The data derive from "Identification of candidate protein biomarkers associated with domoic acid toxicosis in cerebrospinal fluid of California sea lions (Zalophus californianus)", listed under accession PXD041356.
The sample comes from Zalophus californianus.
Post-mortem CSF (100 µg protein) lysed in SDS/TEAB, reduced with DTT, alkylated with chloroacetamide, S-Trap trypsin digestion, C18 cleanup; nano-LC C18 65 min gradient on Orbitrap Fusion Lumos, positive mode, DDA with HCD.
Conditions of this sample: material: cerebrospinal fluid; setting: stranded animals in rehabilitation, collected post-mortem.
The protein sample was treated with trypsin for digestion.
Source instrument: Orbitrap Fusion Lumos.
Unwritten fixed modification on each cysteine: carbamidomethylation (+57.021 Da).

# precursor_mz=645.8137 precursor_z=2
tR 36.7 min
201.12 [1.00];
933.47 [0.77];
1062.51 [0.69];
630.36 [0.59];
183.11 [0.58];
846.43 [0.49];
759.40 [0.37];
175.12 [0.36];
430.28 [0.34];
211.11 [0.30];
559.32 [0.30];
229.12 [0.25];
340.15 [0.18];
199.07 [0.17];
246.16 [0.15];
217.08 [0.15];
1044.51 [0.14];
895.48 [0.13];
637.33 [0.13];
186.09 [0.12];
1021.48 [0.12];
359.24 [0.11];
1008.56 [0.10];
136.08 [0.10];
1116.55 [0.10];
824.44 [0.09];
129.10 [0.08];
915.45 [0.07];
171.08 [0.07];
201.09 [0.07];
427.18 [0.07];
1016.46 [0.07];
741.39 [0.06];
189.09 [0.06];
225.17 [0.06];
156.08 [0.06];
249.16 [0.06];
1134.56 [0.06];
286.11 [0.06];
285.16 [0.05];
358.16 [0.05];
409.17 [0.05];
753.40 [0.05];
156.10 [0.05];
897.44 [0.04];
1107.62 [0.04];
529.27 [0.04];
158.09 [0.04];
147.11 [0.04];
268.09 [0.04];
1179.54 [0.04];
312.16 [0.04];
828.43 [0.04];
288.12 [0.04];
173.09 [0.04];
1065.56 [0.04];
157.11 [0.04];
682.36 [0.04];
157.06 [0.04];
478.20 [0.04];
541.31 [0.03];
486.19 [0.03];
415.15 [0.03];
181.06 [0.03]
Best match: EVESSEAEALAR, 99%
Calculated monoisotopic mass: 1289.6099 Da
Precursor error: +2.3 ppm
Protein match: GTP-binding protein Di-Ras2 (DIRAS2, A0A6J2F0Z7)
Species: Zalophus californianus
Neutral mass: 1289.613 Da
Assigned peaks:
157.11 → y1-H2O
158.09 → y1-NH3
173.09 → int(EA-CO)
175.12 → y1
189.09 → int(ES-CO)
199.07 → int(ES-H2O)
201.09 → int(EA)
201.12 → a2
211.11 → b2-H2O
217.08 → int(ES)
229.12 → b2
246.16 → y2
288.12 → int(SEA)
340.15 → b3-H2O
358.16 → b3
359.24 → y3
427.18 → b4-H2O
430.28 → y4
541.31 → y5-H2O
559.32 → y5
630.36 → y6
741.39 → y7-H2O
759.40 → y7
828.43 → y8-H2O
846.43 → y8
915.45 → y9-H2O
933.47 → y9
1044.51 → y10-H2O
1062.51 → y10